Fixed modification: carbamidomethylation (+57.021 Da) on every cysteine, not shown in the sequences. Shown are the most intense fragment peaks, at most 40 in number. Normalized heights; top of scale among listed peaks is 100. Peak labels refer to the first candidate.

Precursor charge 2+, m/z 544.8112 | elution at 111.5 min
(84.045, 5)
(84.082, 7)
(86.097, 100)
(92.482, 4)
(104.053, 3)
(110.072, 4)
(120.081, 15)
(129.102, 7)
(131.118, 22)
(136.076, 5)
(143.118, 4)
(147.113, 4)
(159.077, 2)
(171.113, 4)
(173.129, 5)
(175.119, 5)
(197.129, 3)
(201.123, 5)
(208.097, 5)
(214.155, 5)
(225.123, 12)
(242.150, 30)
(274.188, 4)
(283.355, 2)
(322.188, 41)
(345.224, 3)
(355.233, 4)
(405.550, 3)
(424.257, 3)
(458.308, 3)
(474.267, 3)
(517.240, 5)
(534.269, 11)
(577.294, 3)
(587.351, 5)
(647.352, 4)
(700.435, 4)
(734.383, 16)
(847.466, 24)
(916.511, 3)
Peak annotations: 175.119 [y1] | 322.188 [y2] | 534.269 [y4] | 647.352 [y5] | 734.383 [y6] | 847.466 [y7] | 242.150 [b2] | 355.233 [b3] | 517.240 [y4-NH3] | 225.123 [b2-NH3] | 424.257 [b4-H2O] | 214.155 [a2] | 173.129 [int(LS-CO)] | 201.123 [int(LS)] | 84.045 [immonium Q-NH3] | 86.097 [immonium L/I] | 120.081 [immonium F]
First choice: LQLSLPDFR
Certainty: 99%
Mods: none
Calculated mass: 1087.6026 Da
Precursor error: +4.8 ppm
Share of listed intensity explained: 73%
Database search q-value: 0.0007
Protein match: Pescadillo homolog (PES1, A0A8C4H3M8)
Protein positions: 27-35
Species: Dicentrarchus labrax
Precursor neutral mass: 1087.608 Da
Stretches of unproven order: L1-Q2, P6-D7
Likely also present: GLSELLEIGR, charge 2, m/z 543.81; its peaks: 171.113 [b2] | 345.224 [y3] | 474.267 [y4] | 587.351 [y5] | 700.435 [y6] | 916.511 [y8]

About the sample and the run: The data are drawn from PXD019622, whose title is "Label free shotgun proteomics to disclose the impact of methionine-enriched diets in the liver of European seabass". organism=Dicentrarchus labrax. Conditions of this sample: material: liver; time: 85 days of feeding. Protease used: trypsin. Tandem mass spectra were obtained on Q Exactive.